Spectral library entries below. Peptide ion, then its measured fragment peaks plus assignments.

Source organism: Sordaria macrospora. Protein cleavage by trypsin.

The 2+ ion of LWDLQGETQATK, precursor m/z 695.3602
101.069 7
110.071 5
120.081 8
129.102 11 y1-H2O
130.065 9
130.087 4 y1-NH3
132.081 9
136.076 9
141.102 60
147.113 8 y1
159.092 21 W immonium
173.128 21
175.119 8
183.077 3
187.086 19
200.103 12 int(QA)
201.123 29
242.150 4 int(LQ)
248.161 7 y2
272.176 47 a2
276.134 4
285.087 8
289.188 6
298.141 5
300.170 42 b2
302.113 25 int(WD)
319.198 11 y3
343.209 19
357.180 5 int(DLQ)
398.170 4
400.219 5
414.247 11
415.197 78 b3
430.227 5 y4-NH3
447.256 7 y4
457.229 4
500.286 5 a4
515.295 23
526.225 4
528.283 8 b4
543.248 7
547.288 3
548.305 23 y5
598.247 4
614.361 12
677.347 9 y6
715.410 32
716.355 6 y7-H2O
734.367 79 y7
759.489 6
826.433 4
843.472 34
844.414 10 y8-H2O
845.400 29 y8-NH3
862.425 34 y8
975.509 39 y9
990.535 51
1015.527 3
1072.517 10 y10-H2O
1090.538 100 y10
1116.630 4
1118.590 11
1189.627 9
1276.618 6 y11
Est. probability: 90%

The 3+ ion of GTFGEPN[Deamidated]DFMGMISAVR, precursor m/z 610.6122
126.485 2
129.103 2
136.076 4
159.076 3 b2
159.091 5
161.912 2
166.324 2
175.119 20 y1
185.165 7
187.071 4 int(GE)
189.069 3 int(MG)
205.098 3 int(FG)
213.086 2 int(PN[Deamidated])
217.136 2
251.122 3
257.161 4 y2-NH3
274.186 2 y2
288.135 3 b3-H2O
328.112 29 int(PN[Deamidated]D)
334.141 3 int(FGE)
345.225 16 y3
356.070 3
429.176 2
432.256 100 y4
436.434 2
439.147 2
447.188 4
474.194 4 b5-H2O
475.184 9 int(PN[Deamidated]DF)
492.214 4 b5
530.224 4
535.124 2
545.341 62 y5
606.221 3 int(PN[Deamidated]DFM)
662.249 4
669.818 5 y12++
670.312 12
673.294 5
676.381 17 y6
733.401 96 y7
733.531 3
809.853 11
864.438 13 y8
865.430 8
966.385 6 b9
967.378 11
1011.507 7 y9
1127.512 3
1137.423 3 b11-NH3
1155.428 8
1242.556 12
1285.471 6 b12
1759.997 3
Est. probability: 90%